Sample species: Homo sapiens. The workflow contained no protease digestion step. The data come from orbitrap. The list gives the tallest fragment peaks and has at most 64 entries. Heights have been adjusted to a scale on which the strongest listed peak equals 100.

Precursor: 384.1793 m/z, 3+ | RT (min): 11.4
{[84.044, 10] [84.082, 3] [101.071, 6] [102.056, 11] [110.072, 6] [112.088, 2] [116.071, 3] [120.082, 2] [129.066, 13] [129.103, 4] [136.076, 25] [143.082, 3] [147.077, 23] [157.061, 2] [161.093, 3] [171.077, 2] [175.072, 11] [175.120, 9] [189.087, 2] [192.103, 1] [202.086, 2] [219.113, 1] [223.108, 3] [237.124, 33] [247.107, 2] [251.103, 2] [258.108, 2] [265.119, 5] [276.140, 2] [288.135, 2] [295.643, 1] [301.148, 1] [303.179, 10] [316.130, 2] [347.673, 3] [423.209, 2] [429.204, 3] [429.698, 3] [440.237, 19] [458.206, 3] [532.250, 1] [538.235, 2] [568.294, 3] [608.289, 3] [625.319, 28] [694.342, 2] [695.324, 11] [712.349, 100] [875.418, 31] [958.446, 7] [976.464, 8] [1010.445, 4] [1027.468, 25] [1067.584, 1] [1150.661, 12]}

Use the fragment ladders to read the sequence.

The precursor m/z of 384.1793 at charge 3+ translates to a neutral mass of 1149.516 Da.

Take water plus a proton (19.018) as the start and read the y series from the C-terminus:
y1 175.120: +156.102 = R
y2 303.179: +128.059 = Q
y3 440.237: +137.058 = H
y4 568.294: +128.057 = Q
y5 625.319: +57.025 = G
y6 712.349: +87.030 = S
y7 875.418: +163.069 = Y
y8 976.464: +101.046 = T
Remaining mass between the last y ion and MH+: 174.06 = possibly A + C, or S + S (order not shown)

Putting the steps together: <gap 174.06>TYSGQHQR. This is not a full sequence.

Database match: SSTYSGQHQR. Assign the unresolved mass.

174.06 = SS (calculated 174.064)
The peptide's calculated mass is 1149.516 Da.

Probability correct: 0.99
Fragment annotation:
175.120 y1
303.179 y2
440.237 y3
568.294 y4
625.319 y5
712.349 y6
875.418 y7
976.464 y8
532.250 y9^2
175.072 b2
423.209 y3-NH3
276.140 y4-NH3^2
608.289 y5-NH3
694.342 y6-H2O
695.324 y6-NH3
347.673 y6-H2O^2
429.204 y7-H2O^2
429.698 y7-NH3^2
958.446 y8-H2O
157.061 b2-H2O
258.108 b3-H2O
147.077 a2
161.093 internal ST-CO
171.077 internal ST-H2O
189.087 internal ST
223.108 internal YS-CO
237.124 internal TY-CO
247.107 internal TY-H2O
251.103 internal YS
265.119 internal TY
84.044 imm Q-NH3
101.071 imm Q
110.072 imm H
112.088 imm R-NH3
136.076 imm Y